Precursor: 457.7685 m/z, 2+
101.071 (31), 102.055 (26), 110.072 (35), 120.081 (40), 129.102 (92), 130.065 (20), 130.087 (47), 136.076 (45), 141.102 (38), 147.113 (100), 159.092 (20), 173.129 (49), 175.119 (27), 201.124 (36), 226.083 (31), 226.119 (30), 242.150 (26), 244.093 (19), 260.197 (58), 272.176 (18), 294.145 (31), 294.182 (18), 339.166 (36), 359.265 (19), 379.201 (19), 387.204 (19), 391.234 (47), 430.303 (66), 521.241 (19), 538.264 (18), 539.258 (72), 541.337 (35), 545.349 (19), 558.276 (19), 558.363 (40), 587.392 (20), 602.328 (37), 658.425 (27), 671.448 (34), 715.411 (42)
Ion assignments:
  147.11 y1
  260.20 y2
  359.27 y3
  430.30 y4
  558.36 y5
  671.45 y6
  244.09 b2
  129.10 y1-H2O
  130.09 y1-NH3
  541.34 y5-NH3
  226.08 b2-H2O
  339.17 b3-H2O
  538.26 b5-H2O
  102.06 a1
  101.07 imm(Q)
Call: ENLQAVLK
Confidence in the match: near certain, 99%
Modified residues: none
Monoisotopic mass: 913.5233 Da
Error: -0.9 ppm
Backbone bonds with an ion: 6 of 7
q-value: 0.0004

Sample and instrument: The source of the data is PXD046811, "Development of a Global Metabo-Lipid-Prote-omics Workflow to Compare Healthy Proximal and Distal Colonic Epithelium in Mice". Origin (species): Mus musculus. MTBE/MeOH/NH4Cl extraction; protein pellet lysed in urea, reduced, alkylated, trypsin digested, C18 desalted; nanoLC Q Exactive HF-X, DDA, positive mode. Recorded for this sample: genotype: wild type; health: healthy. The sample was digested using trypsin. The measurements used Q Exactive HF-X as the mass spectrometer and HCD for fragmentation.